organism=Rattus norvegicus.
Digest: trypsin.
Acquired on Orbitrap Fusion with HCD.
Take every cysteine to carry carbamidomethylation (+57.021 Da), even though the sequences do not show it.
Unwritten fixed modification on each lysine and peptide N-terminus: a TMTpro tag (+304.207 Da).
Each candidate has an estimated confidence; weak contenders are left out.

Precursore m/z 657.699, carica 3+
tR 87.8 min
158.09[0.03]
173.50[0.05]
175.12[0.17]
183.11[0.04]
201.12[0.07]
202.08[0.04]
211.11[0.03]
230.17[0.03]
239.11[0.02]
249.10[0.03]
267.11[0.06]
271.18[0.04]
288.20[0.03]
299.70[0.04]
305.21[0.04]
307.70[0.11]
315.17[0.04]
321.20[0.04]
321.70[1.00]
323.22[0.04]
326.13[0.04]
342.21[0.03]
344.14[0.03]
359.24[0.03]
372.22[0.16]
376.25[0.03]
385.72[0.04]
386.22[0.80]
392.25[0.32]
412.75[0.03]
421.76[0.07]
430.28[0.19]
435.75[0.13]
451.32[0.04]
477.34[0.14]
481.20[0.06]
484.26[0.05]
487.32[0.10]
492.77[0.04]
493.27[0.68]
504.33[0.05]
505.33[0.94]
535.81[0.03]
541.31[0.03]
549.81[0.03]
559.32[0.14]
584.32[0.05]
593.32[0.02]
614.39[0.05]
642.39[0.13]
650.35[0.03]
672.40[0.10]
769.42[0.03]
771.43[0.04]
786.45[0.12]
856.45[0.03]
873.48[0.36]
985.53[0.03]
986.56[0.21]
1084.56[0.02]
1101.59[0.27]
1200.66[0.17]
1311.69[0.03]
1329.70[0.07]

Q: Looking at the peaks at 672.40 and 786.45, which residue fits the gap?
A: The gap is 114.05, which matches asparagine (N), residue mass 114.04.

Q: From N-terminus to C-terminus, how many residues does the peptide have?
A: Peptide length = 15 residues.

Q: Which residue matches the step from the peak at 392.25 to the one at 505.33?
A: Observed 113.08, residue mass 113.08, matched to leucine or isoleucine (L/I).

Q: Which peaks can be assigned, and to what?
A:
175.12 y1
288.20 y2
359.24 y3
430.28 y4
559.32 y5
672.40 y6
786.45 y7
873.48 y8
986.56 y9
1101.59 y10
1200.66 y11
1329.70 y12
392.25 b1
505.33 b2
642.39 b3
321.70 b3(2+)
771.43 b4
386.22 b4(2+)
435.75 b5(2+)
985.53 b6
493.27 b6(2+)
549.81 b7(2+)
593.32 b8(2+)
650.35 b9(2+)
158.09 y1-NH3
271.18 y2-NH3
342.21 y3-NH3
541.31 y5-H2O
769.42 y7-NH3
856.45 y8-NH3
1084.56 y10-NH3
1311.69 y12-H2O
487.32 b2-H2O
484.26 b6-H2O(2+)
584.32 b8-H2O(2+)
477.34 a2
614.39 a3
183.11 int. IS-H2O
201.12 int. IS
202.08 int. SN
239.11 int. HE-CO
249.10 int. HE-H2O
267.11 int. HE
315.17 int. ISN
326.13 int. EVD-H2O
344.14 int. EVD
481.20 int. HEVD
305.21 cleaved tag

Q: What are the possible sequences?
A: SIHEVDISNLEAALR (0.99)

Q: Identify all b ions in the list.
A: b1, b2, b3, b4, b5, b6, b7, b8 and b9.

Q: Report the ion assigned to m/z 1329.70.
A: m/z 1329.70 is identified as y12, representing the last 12 residues (EVDISNLEAALR), charge 1+.

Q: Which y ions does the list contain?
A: y1, y2, y3, y4, y5, y6, y7, y8, y9, y10, y11 and y12.